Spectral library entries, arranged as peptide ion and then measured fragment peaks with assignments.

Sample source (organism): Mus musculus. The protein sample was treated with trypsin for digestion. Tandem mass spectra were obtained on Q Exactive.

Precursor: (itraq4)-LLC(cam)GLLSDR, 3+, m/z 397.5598
102.055[36]
110.071[178]
112.087[48] [imm R-NH3]
112.112[43]
113.071[38]
120.081[285]
132.102[40]
133.043[120] [imm C(cam)]
136.076[179]
143.103[47]
143.109[63]
143.118[50]
143.126[39]
145.109[455] [tag ion]
157.061[54]
158.056[68]
158.092[246] [y1-NH3]
171.121[145]
173.128[55]
175.072[42] [internal SD-CO]
175.119[985] [y1]
185.092[46]
197.128[42]
199.180[50]
203.066[82] [internal SD]
212.103[37]
213.087[62]
220.653[101]
230.198[185] [a1]
249.162[44]
255.108[50]
256.193[46]
258.193[610] [b1]
259.180[49]
273.119[173] [y2-NH3]
290.146[116] [y2]
291.215[236]
296.172[39]
301.199[41]
342.141[55]
343.282[51] [a2]
355.257[36]
357.262[54]
360.151[165] [y3-NH3]
371.277[232] [b2]
377.178[940] [y3]
388.304[152]
395.774[46]
438.282[54]
440.299[502]
454.278[124]
469.300[116]
472.251[99] [y4-H2O]
473.233[74] [y4-NH3]
477.257[49]
490.262[999] [y4]
497.321[266]
503.314[108] [a3]
531.309[190] [b3]
588.330[432] [b4]
598.343[37]
603.346[85] [y5]
660.368[78] [y6]
673.421[67]
Estimated confidence: 99%

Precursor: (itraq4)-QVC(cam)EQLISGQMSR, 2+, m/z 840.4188
101.087[21]
102.055[26] [imm E]
110.071[34]
145.109[257] [tag ion]
158.092[24] [y1-NH3]
159.091[36]
163.118[29]
175.119[122] [y1]
189.091[46]
213.471[21]
228.182[95]
245.172[72] [a1]
246.192[25]
260.164[82]
273.119[27] [internal SGQ]
273.168[175] [b1]
288.159[35]
290.081[33]
291.215[320]
296.121[33]
324.116[50]
343.755[24]
344.242[22] [a2]
348.236[27]
370.257[37]
372.236[58] [b2]
376.165[29] [y3-NH3]
388.267[999]
392.263[111]
401.263[32]
402.247[36]
418.138[60] [internal C(cam)EQ]
441.257[50]
446.214[32]
464.247[48]
480.992[24]
499.298[58]
531.224[39] [internal C(cam)EQL]
539.332[288]
578.268[46] [y5]
589.379[28]
654.358[102]
661.310[72] [b4]
665.303[69] [y6]
690.403[58]
719.354[26]
742.343[29]
761.360[37] [y7-NH3]
778.384[89] [y7]
789.371[89] [b5]
820.751[24]
822.417[83]
823.408[62]
831.909[47] [precursor-NH3(2+)]
891.472[96] [y8]
904.531[30]
1019.531[88] [y9]
1021.478[32]
1148.566[54] [y10]
1308.601[134] [y11]
1407.670[74] [y12]
1518.714[63]
1534.901[26]
1535.718[107]
Estimated confidence: 99%

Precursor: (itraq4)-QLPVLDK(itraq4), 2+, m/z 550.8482
101.071[48] [imm Q]
102.055[47]
110.071[179]
120.081[171]
127.087[46]
133.043[48]
136.076[229]
145.108[624] [tag ion]
145.114[104]
158.092[80]
163.119[50]
169.134[77]
175.119[314]
197.128[72]
227.103[86]
228.182[77]
245.173[92] [a1]
246.157[45]
248.155[64]
258.193[55]
259.153[53]
272.136[54]
272.172[99]
273.168[430] [b1]
276.150[65]
280.178[64]
283.144[57]
291.215[999] [y1]
308.173[135]
322.189[55]
348.236[121]
374.172[88]
386.252[153] [b2]
388.268[96]
396.220[55]
402.246[61]
406.242[182] [y2]
411.211[105]
419.274[120]
420.256[62]
423.200[259]
425.239[46] [internal PVLD]
480.222[117]
519.327[208] [y3]
524.296[101]
532.292[136]
533.287[55]
542.338[51] [precursor-NH3(2+)]
582.331[52]
599.294[137]
618.395[56] [y4]
631.305[64]
645.336[72]
715.448[611] [y5]
728.346[82]
743.478[46]
808.365[49]
825.390[596]
828.534[158] [y6]
844.448[48]
939.566[111]
956.428[213]
956.593[85]
957.530[94]
Estimated confidence: 99%

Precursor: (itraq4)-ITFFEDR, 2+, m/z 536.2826
110.071[80]
112.087[42] [imm R-NH3]
120.081[216] [imm F]
136.076[85]
145.108[422] [tag ion]
145.114[83]
149.045[83]
158.056[35]
158.092[133] [y1-NH3]
163.118[66]
163.124[34]
175.119[872] [y1]
221.129[86] [internal TF-CO]
230.198[112] [a1]
249.123[128] [internal TF]
258.193[151] [b1]
267.149[56] [internal FF-CO]
273.119[140] [y2-NH3]
277.118[63] [internal FE]
281.051[64]
290.146[457] [y2]
291.215[153]
295.143[45] [internal FF]
299.062[300]
340.150[50]
341.231[37] [b2-H2O]
344.197[63]
344.976[56]
359.028[45]
359.241[93] [b2]
373.220[48]
384.151[61]
392.145[42] [internal FED]
396.192[37] [internal TFF]
402.162[53] [y3-NH3]
415.036[99]
419.189[44] [y3]
462.283[50]
478.315[87] [a3]
479.749[99]
486.305[55]
488.301[66] [b3-H2O]
506.310[182] [b3]
522.316[48]
527.277[49] [precursor-H2O(2+)]
531.221[34]
549.230[80] [y4-NH3]
557.342[82]
560.806[65]
566.257[136] [y4]
625.383[62] [a4]
653.380[67] [b4]
656.410[46]
696.297[37] [y5-NH3]
713.326[242] [y5]
770.347[113]
782.421[48] [b5]
796.364[43] [y6-H2O]
797.351[39] [y6-NH3]
814.373[999] [y6]
883.431[51]
909.447[73]
927.457[945]
958.491[57]
Estimated confidence: 99%